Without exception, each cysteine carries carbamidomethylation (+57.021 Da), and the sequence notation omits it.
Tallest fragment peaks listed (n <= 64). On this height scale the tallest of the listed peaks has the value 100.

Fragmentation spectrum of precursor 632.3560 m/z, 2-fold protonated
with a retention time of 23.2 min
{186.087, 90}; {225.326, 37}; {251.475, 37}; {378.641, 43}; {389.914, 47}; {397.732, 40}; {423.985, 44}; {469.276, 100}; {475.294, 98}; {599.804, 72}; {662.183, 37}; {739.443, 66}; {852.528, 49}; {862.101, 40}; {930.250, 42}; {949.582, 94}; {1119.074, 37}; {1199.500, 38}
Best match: ANEPLAAKPPQK
Match probability: 0.90
Mods: none; Theoretical neutral mass: 1262.6983 Da; Error: -0.7 ppm; Intensity explained: 49%; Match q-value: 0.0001; Protein: Uncharacterized protein (CTHT_0004480, G0RXW0); Position in protein: 114-125; Organism: Chaetomium thermophilum
Ions assigned: 469.28 y4, 475.29 y9++, 949.58 y9, 186.09 b2, 739.44 y7, 852.53 y8

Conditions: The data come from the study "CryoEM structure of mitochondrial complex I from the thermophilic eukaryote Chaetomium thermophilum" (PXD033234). The material is from Thermochaetoides thermophila. Experimental condition: material: purified mitochondrial complex I. The digest was prepared with trypsin. MS2 spectra: HCD, acquired on Orbitrap Fusion Lumos.